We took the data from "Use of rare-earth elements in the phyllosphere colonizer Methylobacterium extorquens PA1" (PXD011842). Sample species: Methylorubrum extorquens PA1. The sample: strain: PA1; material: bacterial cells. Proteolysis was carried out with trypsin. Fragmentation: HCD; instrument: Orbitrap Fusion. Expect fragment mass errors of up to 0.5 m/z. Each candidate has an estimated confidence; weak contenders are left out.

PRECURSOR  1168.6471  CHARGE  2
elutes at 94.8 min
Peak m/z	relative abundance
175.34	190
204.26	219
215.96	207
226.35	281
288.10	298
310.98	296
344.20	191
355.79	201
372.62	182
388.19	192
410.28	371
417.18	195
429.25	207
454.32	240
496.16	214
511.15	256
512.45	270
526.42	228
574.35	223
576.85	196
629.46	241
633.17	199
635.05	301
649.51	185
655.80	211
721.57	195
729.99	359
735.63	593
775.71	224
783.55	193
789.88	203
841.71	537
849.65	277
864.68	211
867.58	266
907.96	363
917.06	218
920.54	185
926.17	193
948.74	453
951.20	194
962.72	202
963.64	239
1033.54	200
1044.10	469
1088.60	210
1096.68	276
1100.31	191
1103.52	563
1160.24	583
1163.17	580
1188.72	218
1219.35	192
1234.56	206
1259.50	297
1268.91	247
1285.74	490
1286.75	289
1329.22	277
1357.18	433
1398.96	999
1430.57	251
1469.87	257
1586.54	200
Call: ALTGEGPAGIIAPAGIN(deam)GPAFLVTK [0.75]
Fragment assignments:
mz,ion
454.32,b5-18
511.15,b6-18
735.63,y15^2
775.71,y7
849.65,b10-18
867.58,b10
962.72,b11-18
1033.54,b12-18
1188.72,y12
1285.74,y13
1286.75,y13 M+1
1357.18,y14
1469.87,y15